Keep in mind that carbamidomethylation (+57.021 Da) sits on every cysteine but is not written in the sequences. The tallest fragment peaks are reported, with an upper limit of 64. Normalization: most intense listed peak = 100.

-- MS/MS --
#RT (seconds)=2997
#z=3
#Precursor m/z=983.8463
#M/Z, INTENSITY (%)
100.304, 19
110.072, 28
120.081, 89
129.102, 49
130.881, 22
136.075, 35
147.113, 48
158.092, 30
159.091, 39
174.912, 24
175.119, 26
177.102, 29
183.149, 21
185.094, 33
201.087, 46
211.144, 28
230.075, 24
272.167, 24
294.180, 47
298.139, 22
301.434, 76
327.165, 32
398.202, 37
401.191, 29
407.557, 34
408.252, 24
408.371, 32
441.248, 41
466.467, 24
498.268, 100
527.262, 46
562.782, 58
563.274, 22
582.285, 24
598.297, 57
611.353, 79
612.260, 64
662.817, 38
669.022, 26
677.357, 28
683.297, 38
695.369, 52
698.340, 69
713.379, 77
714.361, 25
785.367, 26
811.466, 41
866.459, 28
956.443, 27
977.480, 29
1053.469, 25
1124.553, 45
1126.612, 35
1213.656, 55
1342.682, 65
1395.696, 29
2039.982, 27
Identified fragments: 147.113 [y1]; 294.180 [y2]; 441.248 [y3]; 498.268 [y4]; 611.353 [y5]; 811.466 [y7]; 1126.612 [y10]; 1342.682 [y12]; 327.165 [b4]; 398.202 [b5]; 713.379 [b8]; 1124.553 [b13]; 2039.982 [b22]; 129.102 [y1-H2O]; 582.285 [b7-H2O]; 695.369 [b8-H2O]; 183.149 [internal-LP-CO]; 201.087 [internal-AE]; 211.144 [internal-LP]; 120.081 [imm. F]
Likeliest peptide: TGPAATTLPDGAAAEALVESSEVTVIGFFK
Posterior probability: 0.99
PTMs: none; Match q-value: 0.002; Precursor neutral mass: 2948.517 Da; Residues whose order the peaks leave open: T1-A4, T6-L8, P9-A13, A14-V18, E19-S20, S21-E22, T24-V25

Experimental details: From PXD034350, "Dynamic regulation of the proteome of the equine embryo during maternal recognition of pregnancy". The sample was obtained from Equus caballus. Experimental condition: material: embryo (conceptus). Proteins were digested with trypsin. Mass spectrometer Q Exactive HF, fragmentation HCD.